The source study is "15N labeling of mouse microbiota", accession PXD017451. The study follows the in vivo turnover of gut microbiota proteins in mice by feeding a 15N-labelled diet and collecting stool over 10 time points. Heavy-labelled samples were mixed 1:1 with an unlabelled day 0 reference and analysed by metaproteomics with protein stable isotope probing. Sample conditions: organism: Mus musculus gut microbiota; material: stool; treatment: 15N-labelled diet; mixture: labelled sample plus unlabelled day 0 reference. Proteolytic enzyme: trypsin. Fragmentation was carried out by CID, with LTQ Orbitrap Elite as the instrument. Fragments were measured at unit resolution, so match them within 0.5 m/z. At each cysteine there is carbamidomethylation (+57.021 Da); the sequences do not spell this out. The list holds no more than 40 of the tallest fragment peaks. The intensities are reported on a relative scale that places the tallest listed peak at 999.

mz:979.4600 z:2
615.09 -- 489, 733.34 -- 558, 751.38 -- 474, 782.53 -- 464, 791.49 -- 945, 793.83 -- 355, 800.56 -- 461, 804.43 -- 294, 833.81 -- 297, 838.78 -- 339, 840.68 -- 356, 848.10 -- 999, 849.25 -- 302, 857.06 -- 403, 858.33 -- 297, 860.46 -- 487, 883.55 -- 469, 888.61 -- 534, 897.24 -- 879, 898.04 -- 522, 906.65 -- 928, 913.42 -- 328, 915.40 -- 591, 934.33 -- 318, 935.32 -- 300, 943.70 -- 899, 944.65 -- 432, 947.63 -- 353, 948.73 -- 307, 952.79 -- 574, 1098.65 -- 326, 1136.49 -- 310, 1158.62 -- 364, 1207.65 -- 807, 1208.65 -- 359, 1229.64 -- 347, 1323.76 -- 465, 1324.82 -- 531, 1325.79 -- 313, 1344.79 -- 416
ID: EIELEDAFENMGAQLVK with a sodium ion in place of a proton (+21.982 Da) (unlocalised)
Match confidence: 0.90
Explained peaks:
860.46  y8
1158.62  y10
1229.64  y11
1344.79  y12
858.33  y15++
800.56  b7
947.63  b8
1098.65  b9